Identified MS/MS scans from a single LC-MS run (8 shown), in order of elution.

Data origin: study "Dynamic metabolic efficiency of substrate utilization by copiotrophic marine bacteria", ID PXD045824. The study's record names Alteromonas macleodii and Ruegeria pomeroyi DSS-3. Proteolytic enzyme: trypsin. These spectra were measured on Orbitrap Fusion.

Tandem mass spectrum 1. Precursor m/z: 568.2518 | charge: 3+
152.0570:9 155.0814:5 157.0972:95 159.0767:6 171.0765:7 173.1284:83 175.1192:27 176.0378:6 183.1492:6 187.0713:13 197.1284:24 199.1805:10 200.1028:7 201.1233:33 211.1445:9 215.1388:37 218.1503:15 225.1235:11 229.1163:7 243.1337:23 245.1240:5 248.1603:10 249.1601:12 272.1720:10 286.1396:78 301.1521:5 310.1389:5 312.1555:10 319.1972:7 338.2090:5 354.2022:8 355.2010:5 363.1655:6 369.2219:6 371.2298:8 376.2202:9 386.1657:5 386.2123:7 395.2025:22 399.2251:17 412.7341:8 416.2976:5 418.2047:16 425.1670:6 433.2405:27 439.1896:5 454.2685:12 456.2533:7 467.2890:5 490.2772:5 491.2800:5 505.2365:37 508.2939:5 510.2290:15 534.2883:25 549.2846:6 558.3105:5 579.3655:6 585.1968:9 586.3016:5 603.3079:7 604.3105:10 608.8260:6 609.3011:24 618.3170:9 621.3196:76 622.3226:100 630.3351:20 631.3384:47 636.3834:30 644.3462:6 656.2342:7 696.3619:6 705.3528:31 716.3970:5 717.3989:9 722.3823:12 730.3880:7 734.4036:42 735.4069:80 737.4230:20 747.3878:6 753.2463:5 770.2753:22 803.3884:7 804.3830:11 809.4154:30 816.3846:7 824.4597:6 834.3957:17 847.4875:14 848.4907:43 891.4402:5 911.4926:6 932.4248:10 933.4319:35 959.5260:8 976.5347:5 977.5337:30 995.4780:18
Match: C(+57.02)PPDDANVESLSGGER
Confidence in the match: probable
Ions assigned: 505.2365 is y5; 705.3528 is y7; 175.1192 is y1; 770.2753 is b7; 834.3957 is y8; 418.2047 is y4; 618.3170 is y6; 585.1968 is b5; 816.3846 is y8-H2O; 656.2342 is b6; 301.1521 is y6-NH3(2+); 753.2463 is b7-NH3
Likely co-fragmented peptide: GVELLSTGGTAK [z=2] - 157.0972 is b2; 218.1503 is y2; 286.1396 is b3; 319.1972 is y3; 376.2202 is y4; 399.2251 is b4; 433.2405 is y5; 534.2883 is y6; 621.3196 is y7; 734.4036 is y8; 847.4875 is y9; 976.5347 is y10

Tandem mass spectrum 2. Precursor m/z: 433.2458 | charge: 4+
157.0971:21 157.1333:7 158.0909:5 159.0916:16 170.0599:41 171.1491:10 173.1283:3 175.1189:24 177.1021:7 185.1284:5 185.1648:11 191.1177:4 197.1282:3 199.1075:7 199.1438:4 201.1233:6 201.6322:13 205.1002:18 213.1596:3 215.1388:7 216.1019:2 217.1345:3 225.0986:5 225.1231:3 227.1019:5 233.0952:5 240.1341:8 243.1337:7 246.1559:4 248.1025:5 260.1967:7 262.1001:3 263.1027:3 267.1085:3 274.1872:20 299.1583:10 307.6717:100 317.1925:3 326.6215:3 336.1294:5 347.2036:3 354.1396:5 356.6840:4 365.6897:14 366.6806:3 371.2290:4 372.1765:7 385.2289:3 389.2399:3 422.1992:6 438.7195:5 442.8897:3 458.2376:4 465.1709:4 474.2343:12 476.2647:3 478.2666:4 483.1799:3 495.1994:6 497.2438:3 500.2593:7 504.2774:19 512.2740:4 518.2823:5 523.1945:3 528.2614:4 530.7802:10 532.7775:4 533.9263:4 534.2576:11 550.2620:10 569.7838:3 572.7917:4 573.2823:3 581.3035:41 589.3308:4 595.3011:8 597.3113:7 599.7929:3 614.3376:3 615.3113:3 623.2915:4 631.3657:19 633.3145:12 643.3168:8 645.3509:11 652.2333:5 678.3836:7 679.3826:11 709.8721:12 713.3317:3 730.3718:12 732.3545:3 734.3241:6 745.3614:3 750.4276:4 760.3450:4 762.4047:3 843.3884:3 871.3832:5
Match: IVVEKPFGRDLETAR
Confidence in the match: confident
Ions assigned: 581.3035 is y10(2+); 175.1189 is y1; 709.8721 is y12(2+); 185.1648 is a2; 645.3509 is y11(2+); 158.0909 is y1-NH3; 458.2376 is y4-H2O; 572.7917 is y10-NH3(2+); 246.1559 is y2; 532.7775 is y9(2+); 589.3308 is y5; 347.2036 is y3; 213.1596 is b2

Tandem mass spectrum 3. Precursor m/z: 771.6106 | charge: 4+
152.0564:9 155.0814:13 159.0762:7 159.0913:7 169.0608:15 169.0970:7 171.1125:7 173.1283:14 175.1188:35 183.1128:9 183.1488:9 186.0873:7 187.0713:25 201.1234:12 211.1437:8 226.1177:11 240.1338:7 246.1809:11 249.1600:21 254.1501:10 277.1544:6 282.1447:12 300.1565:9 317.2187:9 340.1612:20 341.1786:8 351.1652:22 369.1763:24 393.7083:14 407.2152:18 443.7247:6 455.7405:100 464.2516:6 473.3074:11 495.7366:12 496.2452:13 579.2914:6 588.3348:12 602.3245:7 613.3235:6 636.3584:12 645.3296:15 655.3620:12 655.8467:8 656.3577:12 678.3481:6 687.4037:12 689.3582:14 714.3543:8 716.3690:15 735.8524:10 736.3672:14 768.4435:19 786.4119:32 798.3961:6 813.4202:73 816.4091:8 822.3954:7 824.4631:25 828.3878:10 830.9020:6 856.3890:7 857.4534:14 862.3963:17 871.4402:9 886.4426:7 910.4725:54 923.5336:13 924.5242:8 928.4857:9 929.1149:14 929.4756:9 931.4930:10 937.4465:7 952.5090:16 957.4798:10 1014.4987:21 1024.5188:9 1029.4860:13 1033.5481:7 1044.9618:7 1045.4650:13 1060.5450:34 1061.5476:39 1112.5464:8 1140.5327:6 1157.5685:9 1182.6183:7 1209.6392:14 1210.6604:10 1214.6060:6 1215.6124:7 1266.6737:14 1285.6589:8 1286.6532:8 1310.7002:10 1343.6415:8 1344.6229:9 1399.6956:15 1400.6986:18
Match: EGLSLTGTHVGC(+57.02)DTGQC(+57.02)GAC(+57.02)VVHVDGVAVK
Confidence in the match: probable
Ions assigned: 187.0713 is b2; 824.4631 is y8; 369.1763 is b4-H2O; 169.0608 is b2-H2O; 923.5336 is y9; 1045.4650 is y20(2+)+i; 282.1447 is b3-H2O; 588.3348 is y6; 687.4037 is y7; 246.1809 is y2; 473.3074 is y5; 1310.7002 is y13; 317.2187 is y3; 300.1565 is b3; 655.8467 is y13(2+); 159.0762 is a2; 1182.6183 is y11; 1044.9618 is y20(2+)
Likely co-fragmented peptide: LGFVTHIYEPGANPPAGQVADR [z=3] - 171.1125 is b2; 175.1188 is y1; 645.3296 is y6; 716.3690 is y7; 768.4435 is b7; 813.4202 is y8; 910.4725 is y9; 1024.5188 is y10; 1060.5450 is b9; 1285.6589 is b12; 1399.6956 is b13

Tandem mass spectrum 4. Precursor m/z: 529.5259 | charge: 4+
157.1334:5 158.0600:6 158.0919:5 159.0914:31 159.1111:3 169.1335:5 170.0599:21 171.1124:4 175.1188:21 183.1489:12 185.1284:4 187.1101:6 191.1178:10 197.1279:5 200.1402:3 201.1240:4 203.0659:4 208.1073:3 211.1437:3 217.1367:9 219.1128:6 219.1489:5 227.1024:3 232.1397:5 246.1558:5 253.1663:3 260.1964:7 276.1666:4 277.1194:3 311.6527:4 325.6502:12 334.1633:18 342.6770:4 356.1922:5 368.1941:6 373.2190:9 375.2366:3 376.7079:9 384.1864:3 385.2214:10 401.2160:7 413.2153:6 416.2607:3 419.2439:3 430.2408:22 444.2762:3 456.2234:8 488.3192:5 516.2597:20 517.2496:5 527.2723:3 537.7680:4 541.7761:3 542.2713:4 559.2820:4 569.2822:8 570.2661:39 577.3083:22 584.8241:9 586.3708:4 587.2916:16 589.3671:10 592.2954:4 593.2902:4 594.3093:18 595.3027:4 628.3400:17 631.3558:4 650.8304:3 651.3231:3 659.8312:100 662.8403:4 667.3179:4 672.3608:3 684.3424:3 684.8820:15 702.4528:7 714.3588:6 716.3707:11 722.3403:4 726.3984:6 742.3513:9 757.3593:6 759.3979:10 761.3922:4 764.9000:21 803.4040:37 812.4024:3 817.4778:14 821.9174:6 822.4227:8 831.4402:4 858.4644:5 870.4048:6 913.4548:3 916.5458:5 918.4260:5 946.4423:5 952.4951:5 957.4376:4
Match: WGTKNPIMLRDPEFGPTR
Confidence in the match: confident
Ions assigned: 659.8312 is y11(2+); 570.2661 is b5-NH3; 803.4040 is y7; 159.0914 is imm(W); 577.3083 is y5; 430.2408 is y4; 764.9000 is y13(2+); 175.1188 is y1; 516.2597 is internal MLRD; 594.3093 is y10(2+); 334.1633 is b6-NH3(2+); 587.2916 is b5; 183.1489 is internal PI-CO; 716.3707 is y12(2+); 385.2214 is internal LRD; 373.2190 is y3; 456.2234 is b4-NH3; 569.2822 is b5-H2O; 822.4227 is y14(2+)+i; 401.2160 is internal GTKN; 413.2153 is y4-NH3; 187.1101 is y3(2+); 821.9174 is y14(2+); 726.3984 is internal PIMLRD; 918.4260 is y8; 356.1922 is y3-NH3; 158.0919 is y1-NH3; 276.1666 is y2; 342.6770 is b6(2+); 667.3179 is b6-NH3; 537.7680 is y9(2+); 651.3231 is y11-NH3(2+); 684.3424 is b6; 277.1194 is internal EF; 211.1437 is internal PI; 650.8304 is y11-H2O(2+); 227.1024 is internal PE

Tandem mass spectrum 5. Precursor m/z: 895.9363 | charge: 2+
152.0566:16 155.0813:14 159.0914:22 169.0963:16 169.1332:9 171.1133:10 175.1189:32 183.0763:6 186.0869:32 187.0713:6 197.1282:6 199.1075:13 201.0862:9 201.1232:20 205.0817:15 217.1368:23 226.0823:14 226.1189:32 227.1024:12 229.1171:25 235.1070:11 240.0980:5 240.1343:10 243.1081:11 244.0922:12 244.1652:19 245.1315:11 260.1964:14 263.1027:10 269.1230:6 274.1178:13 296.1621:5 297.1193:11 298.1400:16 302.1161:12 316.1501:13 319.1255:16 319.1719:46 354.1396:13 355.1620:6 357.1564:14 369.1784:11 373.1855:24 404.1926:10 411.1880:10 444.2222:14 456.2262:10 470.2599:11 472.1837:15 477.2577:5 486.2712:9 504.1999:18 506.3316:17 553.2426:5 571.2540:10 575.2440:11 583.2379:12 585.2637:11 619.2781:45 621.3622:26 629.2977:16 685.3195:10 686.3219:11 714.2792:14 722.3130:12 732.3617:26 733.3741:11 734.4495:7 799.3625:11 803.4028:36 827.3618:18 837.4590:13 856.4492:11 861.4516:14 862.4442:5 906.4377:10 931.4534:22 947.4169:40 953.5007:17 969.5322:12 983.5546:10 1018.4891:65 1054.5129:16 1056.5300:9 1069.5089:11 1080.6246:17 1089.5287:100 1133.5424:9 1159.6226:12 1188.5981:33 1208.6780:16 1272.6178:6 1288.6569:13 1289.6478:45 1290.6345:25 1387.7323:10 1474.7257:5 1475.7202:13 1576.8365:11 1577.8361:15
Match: IDSWTVASQALGQDGSR
Confidence in the match: confident
Ions assigned: 1089.5287 is y11; 1018.4891 is y10; 319.1719 is y3; 1289.6478 is y13; 619.2781 is y6; 803.4028 is y8; 1188.5981 is y12; 175.1189 is y1; 732.3617 is y7; 229.1171 is b2; 931.4534 is y9; 159.0914 is imm(W); 201.1232 is a2; 298.1400 is b3-H2O; 316.1501 is b3; 1475.7202 is y14; 585.2637 is b5-H2O; 1272.6178 is y13-NH3
Likely co-fragmented peptide: MLENEGGLPQFAGQGGAD [z=2] - 205.0817 is y2; 245.1315 is b2; 319.1255 is y4; 575.2440 is y7; 722.3130 is y8; 947.4169 is y10

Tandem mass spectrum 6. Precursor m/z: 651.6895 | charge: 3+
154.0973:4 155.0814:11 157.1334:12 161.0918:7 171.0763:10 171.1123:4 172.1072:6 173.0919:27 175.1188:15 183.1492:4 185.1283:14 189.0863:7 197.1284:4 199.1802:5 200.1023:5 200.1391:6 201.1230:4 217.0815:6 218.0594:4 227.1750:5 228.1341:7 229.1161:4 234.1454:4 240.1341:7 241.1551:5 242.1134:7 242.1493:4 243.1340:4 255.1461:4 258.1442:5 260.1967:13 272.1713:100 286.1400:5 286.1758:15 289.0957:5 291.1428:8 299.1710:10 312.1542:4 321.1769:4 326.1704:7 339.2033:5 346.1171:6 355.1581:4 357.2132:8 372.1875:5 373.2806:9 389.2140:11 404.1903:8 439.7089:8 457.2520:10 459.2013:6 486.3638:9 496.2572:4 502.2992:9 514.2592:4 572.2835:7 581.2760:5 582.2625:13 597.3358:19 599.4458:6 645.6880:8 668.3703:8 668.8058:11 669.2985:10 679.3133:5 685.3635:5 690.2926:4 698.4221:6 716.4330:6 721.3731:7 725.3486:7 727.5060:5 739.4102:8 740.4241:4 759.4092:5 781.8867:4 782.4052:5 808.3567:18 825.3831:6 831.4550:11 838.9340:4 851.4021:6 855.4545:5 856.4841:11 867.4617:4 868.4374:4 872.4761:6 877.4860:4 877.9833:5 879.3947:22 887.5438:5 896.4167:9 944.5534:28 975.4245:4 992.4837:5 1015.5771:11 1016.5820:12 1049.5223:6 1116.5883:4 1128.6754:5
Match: QAGARDPEALGC(+57.02)QILLLK
Confidence in the match: confident
Ions assigned: 944.5534 is y8; 879.3947 is b9-NH3; 808.3567 is b8-NH3; 582.2625 is b6-NH3; 260.1967 is y2; 668.8058 is b13-H2O(2+); 669.2985 is b13-NH3(2+); 373.2806 is y3; 486.3638 is y4; 896.4167 is b9; 404.1903 is b8-H2O(2+); 645.6880 is precursor-H2O(3+); 291.1428 is b6-H2O(2+); 439.7089 is b9-H2O(2+); 725.3486 is b14-H2O(2+); 459.2013 is internal LGC(+57.02)Q; 172.1072 is a2; 599.4458 is y5; 825.3831 is b8; 346.1171 is internal GC(+57.02)Q; 992.4837 is b10-NH3; 877.9833 is y16(2+)+i; 727.5060 is y6; 1128.6754 is y10; 581.2760 is b6-H2O; 200.1023 is b2; 679.3133 is b7-NH3; 887.5438 is y7; 781.8867 is b15-H2O(2+); 838.9340 is b16-NH3(2+); 496.2572 is b10-H2O(2+); 877.4860 is y16(2+); 242.1493 is internal ALG
Likely co-fragmented peptide: TAIALDTILNQK [z=2] - 173.0919 is b2; 286.1758 is b3; 357.2132 is b4; 389.2140 is y3; 502.2992 is y4; 716.4330 is y6; 831.4550 is y7; 1015.5771 is y9

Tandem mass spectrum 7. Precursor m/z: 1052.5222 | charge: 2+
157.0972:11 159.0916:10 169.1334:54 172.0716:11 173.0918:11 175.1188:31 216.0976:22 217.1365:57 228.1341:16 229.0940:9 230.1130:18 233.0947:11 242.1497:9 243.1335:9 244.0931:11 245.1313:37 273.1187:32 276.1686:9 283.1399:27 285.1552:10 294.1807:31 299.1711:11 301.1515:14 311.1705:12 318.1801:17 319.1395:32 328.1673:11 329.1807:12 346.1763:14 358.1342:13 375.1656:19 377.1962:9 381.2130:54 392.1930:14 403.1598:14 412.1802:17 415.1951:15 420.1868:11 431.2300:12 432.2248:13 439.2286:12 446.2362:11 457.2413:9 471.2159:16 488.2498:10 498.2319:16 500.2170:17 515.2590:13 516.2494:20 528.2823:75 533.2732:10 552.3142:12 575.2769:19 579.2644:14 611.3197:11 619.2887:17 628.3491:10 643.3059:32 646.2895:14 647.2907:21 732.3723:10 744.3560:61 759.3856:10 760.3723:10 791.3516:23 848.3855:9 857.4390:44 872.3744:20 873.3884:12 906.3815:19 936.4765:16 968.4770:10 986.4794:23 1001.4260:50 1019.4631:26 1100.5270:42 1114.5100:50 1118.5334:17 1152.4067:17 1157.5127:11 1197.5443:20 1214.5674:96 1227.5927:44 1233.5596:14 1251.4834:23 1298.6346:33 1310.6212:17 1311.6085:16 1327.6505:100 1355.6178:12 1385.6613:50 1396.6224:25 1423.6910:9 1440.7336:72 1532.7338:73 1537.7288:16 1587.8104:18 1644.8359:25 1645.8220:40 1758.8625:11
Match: LMTNGFLLNNELTDFSFK
Confidence in the match: confident
Ions assigned: 1327.6505 is y11; 1214.5674 is y10; 528.2823 is y4; 1440.7336 is y12; 744.3560 is y6; 217.1365 is a2; 381.2130 is y3; 857.4390 is y7; 1100.5270 is y9; 245.1313 is b2; 643.3059 is y5; 273.1187 is internal TNG; 319.1395 is internal NGF; 294.1807 is y2; 1644.8359 is y14; 986.4794 is y8; 216.0976 is internal TN; 647.2907 is b6-NH3; 1197.5443 is y10-NH3; 1587.8104 is y13; 1310.6212 is y11-NH3; 318.1801 is a3; 500.2170 is b5-NH3; 471.2159 is internal LNNE; 228.1341 is internal LN; 346.1763 is b3; 432.2248 is internal NGFL; 358.1342 is internal NNE; 244.0931 is internal NE; 420.1868 is internal TNGF; 172.0716 is internal NG; 233.0947 is internal MT; 328.1673 is b3-H2O; 1758.8625 is y15; 968.4770 is y8-H2O; 760.3723 is b7-NH3; 759.3856 is b7-H2O; 276.1686 is y2-H2O; 229.0940 is internal NN; 243.1335 is internal EL

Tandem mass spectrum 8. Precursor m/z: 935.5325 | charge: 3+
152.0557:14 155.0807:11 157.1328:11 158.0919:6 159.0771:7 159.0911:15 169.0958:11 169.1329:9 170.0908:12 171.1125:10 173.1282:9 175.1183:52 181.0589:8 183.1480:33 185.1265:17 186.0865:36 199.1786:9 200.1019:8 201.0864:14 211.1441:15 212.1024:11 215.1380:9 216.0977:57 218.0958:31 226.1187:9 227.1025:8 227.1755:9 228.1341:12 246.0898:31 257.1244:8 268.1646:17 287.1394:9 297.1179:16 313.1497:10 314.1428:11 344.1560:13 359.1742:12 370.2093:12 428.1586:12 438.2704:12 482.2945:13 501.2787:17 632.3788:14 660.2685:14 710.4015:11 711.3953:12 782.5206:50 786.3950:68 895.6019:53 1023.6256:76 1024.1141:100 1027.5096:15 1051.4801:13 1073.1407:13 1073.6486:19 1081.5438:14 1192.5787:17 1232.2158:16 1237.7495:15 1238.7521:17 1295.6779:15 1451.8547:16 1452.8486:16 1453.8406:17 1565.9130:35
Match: SQQGQMVPLGTLIDVENVLGPVLLKR
Confidence in the match: probable
Ions assigned: 1023.6256 is y19(2+); 216.0977 is b2; 895.6019 is y8; 175.1183 is y1; 782.5206 is y7; 1073.6486 is y20(2+)+i; 1453.8406 is y13+2i; 1238.7521 is y11+i; 268.1646 is internal PLG; 1452.8486 is y13+i; 1451.8547 is y13; 1237.7495 is y11; 660.2685 is b6; 1073.1407 is y20(2+); 344.1560 is b3; 482.2945 is internal PLGTL; 359.1742 is internal QMV; 314.1428 is internal QQG; 158.0919 is y1-NH3